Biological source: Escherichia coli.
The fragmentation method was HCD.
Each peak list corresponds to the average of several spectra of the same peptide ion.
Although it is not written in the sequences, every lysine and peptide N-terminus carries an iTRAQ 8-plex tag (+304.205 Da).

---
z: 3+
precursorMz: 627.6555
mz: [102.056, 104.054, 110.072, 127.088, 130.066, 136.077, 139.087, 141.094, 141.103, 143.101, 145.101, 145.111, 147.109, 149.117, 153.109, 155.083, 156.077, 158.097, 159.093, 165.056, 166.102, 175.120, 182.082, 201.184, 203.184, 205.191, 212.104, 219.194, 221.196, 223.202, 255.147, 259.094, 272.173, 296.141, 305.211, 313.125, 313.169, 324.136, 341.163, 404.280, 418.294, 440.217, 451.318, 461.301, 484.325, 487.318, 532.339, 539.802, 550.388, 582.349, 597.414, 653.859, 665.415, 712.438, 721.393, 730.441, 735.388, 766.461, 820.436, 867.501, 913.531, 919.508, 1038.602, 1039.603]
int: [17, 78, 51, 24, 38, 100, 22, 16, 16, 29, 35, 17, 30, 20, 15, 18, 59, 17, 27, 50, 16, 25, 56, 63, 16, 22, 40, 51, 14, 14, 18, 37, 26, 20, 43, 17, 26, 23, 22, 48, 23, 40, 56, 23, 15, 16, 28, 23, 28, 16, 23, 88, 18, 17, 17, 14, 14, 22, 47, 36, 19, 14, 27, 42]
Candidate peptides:
1. LNPTHPNIDYVMY (confidence 99%)
Calculated monoisotopic mass: 1879.9445 Da
Intensity explained: 32%
Protein: Outer membrane protein assembly factor BamD (bamD, P0AC02)
Position in protein: 98-110
Species: Escherichia coli
Stretches of unproven order: P3-T4, P6-N7, I8-D9
Fragment assignments:
104.05: M immonium
110.07: H immonium
136.08: Y immonium
182.08: y1
305.21: cleaved tag
313.13: y2
418.29: b1
440.22: PNID internal
532.34: b2
539.80: b7++
653.86: b9++
712.44: b4-H2O
730.44: b4
735.39: b10++
867.50: b5